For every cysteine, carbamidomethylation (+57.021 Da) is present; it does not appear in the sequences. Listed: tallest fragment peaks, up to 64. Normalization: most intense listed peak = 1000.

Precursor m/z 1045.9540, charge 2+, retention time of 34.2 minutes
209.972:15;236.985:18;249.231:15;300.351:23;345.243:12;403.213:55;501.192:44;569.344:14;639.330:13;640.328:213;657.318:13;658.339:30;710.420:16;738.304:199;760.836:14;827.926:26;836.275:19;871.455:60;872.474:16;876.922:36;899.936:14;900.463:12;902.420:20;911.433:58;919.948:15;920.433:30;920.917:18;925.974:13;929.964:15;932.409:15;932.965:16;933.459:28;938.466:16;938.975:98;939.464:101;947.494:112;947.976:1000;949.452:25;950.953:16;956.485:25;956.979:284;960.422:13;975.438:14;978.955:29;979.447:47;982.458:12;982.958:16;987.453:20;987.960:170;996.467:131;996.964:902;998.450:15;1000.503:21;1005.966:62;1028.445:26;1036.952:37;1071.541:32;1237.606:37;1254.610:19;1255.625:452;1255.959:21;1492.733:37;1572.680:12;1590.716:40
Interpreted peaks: 996.96 precursor-H3PO4++; 1255.63 y13; 738.30 b7-H3PO4; 871.46 y9; 911.43 y18-H3PO4++; 403.21 b4-H3PO4; 501.19 b4; 1590.72 y16; 1492.73 y16-H3PO4; 1036.95 precursor-H2O++; 1237.61 y13-H2O; 876.92 y17++; 1071.54 y11; 827.93 y17-H3PO4++; 1000.50 y10; 836.28 b7; 960.42 y18++
ID: GNS(ph)R(+6)PGT(ph)PSAEGGSTSSTLR(+6)
Probability correct: 90%
Alternative assignments: none
Chemical formula: C63[13C]12H129N27O38P2
Precursor mass error: +3.1 ppm
Matched intensity: 42%
Bonds covered: 7 of 19
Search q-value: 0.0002
Source protein: General transcription factor IIF subunit 1 (GTF2F1, P35269)
Protein's organism: Homo sapiens
Precursor neutral mass: 2089.893 Da
Residues the ladder does not order: G1-N2, P5-T7, P8-S9, G12-R20

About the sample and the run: The sample is from Homo sapiens. Sample conditions: strain: Jurkat (CD22BBz CAR clone) co-incubated with NALM6; material: cells; time: 15 min co-incubation; extract: phosphopeptides (TiO2 and Fe-NTA enrichment); fraction: high pH fraction 6. Protein cleavage by trypsin. Peptides were fragmented with HCD and the spectra were recorded on Q Exactive HF-X.